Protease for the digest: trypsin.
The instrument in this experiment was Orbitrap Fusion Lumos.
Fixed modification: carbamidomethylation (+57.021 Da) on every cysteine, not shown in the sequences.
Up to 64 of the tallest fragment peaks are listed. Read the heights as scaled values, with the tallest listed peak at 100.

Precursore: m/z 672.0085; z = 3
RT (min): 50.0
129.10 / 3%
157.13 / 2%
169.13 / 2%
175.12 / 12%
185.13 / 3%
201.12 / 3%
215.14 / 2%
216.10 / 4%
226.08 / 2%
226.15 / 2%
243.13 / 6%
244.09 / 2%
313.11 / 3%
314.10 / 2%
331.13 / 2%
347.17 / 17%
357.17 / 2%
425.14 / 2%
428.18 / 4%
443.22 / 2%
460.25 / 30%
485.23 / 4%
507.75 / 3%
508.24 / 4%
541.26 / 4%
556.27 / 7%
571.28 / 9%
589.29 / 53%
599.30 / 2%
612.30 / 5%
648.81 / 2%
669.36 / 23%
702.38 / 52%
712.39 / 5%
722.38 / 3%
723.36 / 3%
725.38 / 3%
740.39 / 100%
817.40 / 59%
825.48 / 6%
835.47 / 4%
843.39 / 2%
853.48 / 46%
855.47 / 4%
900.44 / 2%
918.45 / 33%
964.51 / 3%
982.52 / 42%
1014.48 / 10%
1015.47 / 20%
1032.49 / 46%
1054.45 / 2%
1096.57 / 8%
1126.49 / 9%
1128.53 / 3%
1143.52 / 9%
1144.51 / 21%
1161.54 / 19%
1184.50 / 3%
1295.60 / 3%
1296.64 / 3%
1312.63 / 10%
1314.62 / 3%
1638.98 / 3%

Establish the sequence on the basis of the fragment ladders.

The neutral mass of the precursor (m/z 672.0085, 3+) is 2013.004 Da.

With water plus a proton (19.018) as the starting point, the y ladder from the C-terminus reads:
y1 175.12: +156.10 = R
y3 347.17: +172.05 = a gap, perhaps D + G
y4 460.25: +113.08 = L/I
y5 589.29: +129.04 = E
y6 702.38: +113.09 = L/I
y7 817.40: +115.02 = D
y8 918.45: +101.05 = T
y9 1032.49: +114.04 = N
y10 1161.54: +129.05 = E
MH+ minus the last y ion: 852.47 = residues left unassigned

b ions in order from the N-terminus, measured from a proton (1.007):
b2 226.15: +225.14 = a gap, perhaps K + P
b? 556.27: +330.12 = residues left unassigned
b? 669.36: +113.09 = L/I
b? 740.39: +71.03 = A
b? 853.48: +113.09 = L/I
b? 982.52: +129.04 = E
b? 1312.63: +330.11 = residues left unassigned

That gives {225.14}{330.12}LALENTDLEL{172.05}R; these steps do not settle the rest. Read L as L or I.

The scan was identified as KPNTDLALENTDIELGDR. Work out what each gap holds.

Gap 225.14 -> KP (225.148)
Gap 330.12 -> NTD (330.118)
Gap 172.05 -> GD (172.048)
Whole peptide: calculated 2013.001 Da, measured 2013.004.

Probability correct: 0.99
Fragment matches: 157.13 internal LA-CO, 175.12 y1, 185.13 internal LA, 215.14 internal LE-CO, 216.10 internal NT, 226.08 internal EN-H2O, 226.15 b2, 243.13 internal LE, 244.09 internal EN, 313.11 internal NTD-H2O, 331.13 internal NTD, 347.17 y3, 428.18 internal PNTD, 443.22 y4-NH3, 460.25 y4, 507.75 y9-H2O++, 508.24 y9-NH3++, 541.26 internal PNTDL, 556.27 b5, 571.28 y5-H2O, 589.29 y5, 612.30 internal PNTDLA, 669.36 b6, 702.38 y6, 712.39 a7, 722.38 b7-H2O, 723.36 b7-NH3, 740.39 b7, 817.40 y7, 835.47 b8-H2O, 853.48 b8, 900.44 y8-H2O, 918.45 y8, 964.51 b9-H2O, 982.52 b9, 1014.48 y9-H2O, 1015.47 y9-NH3, 1032.49 y9, 1143.52 y10-H2O, 1144.51 y10-NH3, 1161.54 y10, 1295.60 b12-NH3, 1312.63 b12